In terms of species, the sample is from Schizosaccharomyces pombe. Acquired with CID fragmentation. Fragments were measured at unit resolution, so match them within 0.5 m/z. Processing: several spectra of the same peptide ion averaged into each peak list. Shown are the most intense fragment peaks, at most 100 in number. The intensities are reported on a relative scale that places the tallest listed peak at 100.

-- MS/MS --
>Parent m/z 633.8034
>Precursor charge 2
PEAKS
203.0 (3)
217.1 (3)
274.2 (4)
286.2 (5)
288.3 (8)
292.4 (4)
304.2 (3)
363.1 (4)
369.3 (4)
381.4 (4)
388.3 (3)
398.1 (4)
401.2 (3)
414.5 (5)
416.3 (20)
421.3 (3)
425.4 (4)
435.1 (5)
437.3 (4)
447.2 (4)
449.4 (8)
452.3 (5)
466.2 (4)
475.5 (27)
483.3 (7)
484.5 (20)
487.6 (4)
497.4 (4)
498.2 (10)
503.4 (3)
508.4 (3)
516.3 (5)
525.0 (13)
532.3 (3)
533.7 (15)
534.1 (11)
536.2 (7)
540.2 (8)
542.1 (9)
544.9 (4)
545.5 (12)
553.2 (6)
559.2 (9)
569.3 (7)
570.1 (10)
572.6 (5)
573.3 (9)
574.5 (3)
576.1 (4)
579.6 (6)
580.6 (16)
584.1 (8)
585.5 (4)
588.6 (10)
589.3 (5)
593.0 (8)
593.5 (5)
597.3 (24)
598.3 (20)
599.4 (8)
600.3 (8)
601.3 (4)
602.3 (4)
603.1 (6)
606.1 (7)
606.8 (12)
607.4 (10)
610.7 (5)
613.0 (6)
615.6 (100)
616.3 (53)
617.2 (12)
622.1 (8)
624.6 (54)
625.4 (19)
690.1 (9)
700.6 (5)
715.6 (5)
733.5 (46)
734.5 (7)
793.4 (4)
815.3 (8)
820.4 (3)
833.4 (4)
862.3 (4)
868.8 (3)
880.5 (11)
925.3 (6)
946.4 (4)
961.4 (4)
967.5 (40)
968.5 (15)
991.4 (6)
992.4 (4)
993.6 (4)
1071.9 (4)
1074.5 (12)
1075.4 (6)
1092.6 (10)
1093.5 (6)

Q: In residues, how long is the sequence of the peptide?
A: Its length is 11 residues.

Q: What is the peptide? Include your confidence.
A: EAVSM(ox)TSEQLR (secure, 99%)

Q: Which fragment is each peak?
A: 288.3 y2 | 369.3 b4-H2O | 416.3 y3 | 484.5 y8^2 | 516.3 b5-H2O | 525.0 y9-H2O^2 | 534.1 y9^2 or b5 | 545.5 y4 | 624.6 parent-H2O^2 | 733.5 y6 | 734.5 y6+i | 833.4 b8-H2O | 880.5 y7 | 961.4 b9-H2O | 967.5 y8 | 968.5 y8+i | 1074.5 b10-H2O | 1075.4 b10-H2O+i | 1092.6 b10 | 1093.5 b10+i